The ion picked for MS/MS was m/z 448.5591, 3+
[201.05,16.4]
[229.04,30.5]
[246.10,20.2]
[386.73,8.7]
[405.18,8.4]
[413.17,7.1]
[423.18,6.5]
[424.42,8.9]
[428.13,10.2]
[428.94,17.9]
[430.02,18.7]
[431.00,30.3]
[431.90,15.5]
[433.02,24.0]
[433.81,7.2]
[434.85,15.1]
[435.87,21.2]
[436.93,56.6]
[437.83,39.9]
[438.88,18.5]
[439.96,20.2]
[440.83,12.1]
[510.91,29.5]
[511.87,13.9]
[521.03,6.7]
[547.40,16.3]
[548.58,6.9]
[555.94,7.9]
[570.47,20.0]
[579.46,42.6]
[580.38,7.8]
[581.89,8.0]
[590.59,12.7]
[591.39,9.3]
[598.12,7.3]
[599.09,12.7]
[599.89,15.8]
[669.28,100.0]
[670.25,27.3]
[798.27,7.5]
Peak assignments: 386.73 = y10³⁺, 433.02 = y8²⁺, 510.91 = y9²⁺, 555.94 = b9²⁺, 570.47 = y10-H2O²⁺, 579.46 = y10²⁺
Leading candidate: WHRPNGQYASK
Match confidence: high
Modifications: none
Precursor error: +1.8 ppm
Explained intensity: 17%
Backbone bonds with an ion: 4 of 10
Measured neutral mass: 1342.655 Da

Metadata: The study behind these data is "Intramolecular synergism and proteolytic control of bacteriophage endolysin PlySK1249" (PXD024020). Species in the dataset: Streptococcus agalactiae FSL S3-026 and Streptococcus dysgalactiae subsp. equisimilis SK1249. Peptidoglycan digests were filtered (5 kDa) and C18-desalted; gel bands and FASP-digested fractions were trypsin-digested. Nano-LC C18 reversed phase, data-dependent HCD on Q Exactive Plus or Orbitrap Fusion. Digestion protease: trypsin. Expect fragment mass errors of up to 0.5 m/z.